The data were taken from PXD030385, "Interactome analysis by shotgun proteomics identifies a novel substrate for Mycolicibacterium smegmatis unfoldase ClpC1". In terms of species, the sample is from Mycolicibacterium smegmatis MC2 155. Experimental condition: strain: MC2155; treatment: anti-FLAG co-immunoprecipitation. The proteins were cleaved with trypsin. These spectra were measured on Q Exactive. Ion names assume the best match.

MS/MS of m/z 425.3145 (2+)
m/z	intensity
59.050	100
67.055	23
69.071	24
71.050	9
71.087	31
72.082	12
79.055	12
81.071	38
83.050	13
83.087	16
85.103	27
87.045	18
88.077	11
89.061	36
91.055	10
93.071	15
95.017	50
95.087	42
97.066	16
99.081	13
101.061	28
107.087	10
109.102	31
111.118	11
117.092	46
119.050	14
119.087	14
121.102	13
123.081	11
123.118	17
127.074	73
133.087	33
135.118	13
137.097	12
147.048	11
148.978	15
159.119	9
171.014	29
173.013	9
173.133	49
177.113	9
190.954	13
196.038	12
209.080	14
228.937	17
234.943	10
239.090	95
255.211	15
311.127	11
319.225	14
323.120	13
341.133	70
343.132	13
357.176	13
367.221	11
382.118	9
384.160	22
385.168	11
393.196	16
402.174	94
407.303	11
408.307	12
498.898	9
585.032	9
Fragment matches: none
Proposed peptides: no peptide assigned
Observed mass: 848.614 Da